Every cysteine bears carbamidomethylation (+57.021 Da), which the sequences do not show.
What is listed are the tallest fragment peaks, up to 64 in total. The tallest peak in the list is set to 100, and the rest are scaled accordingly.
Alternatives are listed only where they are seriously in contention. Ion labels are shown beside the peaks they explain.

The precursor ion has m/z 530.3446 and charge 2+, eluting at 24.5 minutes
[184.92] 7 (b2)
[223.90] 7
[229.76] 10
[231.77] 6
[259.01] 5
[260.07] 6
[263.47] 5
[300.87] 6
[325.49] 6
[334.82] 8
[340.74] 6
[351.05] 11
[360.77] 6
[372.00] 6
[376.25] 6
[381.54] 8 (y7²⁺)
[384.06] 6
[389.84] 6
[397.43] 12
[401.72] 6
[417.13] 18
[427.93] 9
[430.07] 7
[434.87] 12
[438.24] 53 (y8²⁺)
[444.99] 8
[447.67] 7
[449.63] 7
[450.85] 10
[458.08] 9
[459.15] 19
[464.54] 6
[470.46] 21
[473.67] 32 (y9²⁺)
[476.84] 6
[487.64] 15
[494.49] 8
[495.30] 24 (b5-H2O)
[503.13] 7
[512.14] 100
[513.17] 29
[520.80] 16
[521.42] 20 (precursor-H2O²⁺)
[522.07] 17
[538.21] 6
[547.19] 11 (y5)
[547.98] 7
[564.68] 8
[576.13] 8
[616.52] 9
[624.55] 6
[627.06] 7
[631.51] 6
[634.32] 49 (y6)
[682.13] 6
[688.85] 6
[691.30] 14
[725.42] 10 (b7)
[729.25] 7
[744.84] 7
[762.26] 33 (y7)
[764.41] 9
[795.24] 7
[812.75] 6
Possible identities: {"LAIKSVLSTK": "99%"}
Molecular formula: C48H90N12O14
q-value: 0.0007
Protein: Large ribosomal subunit protein uL4 (rplD, A0A2T5IP90)
Organism: Trichococcus patagoniensis
Neutral mass: 1058.675 Da
Residues whose order the peaks leave open: V6-L7, S8-K10

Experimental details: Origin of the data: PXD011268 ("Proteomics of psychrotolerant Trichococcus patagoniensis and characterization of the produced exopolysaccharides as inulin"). organism=Trichococcus patagoniensis. Experimental condition: strain: DSM 18806T; material: cells; treatment: growth at 0 °C; extract: French press lysate, in-gel tryptic digest; fraction: gel slice d. Proteins were digested with trypsin. Instrument: LTQ Orbitrap, CID. Low-resolution MS/MS; allow 0.5 m/z on fragment masses.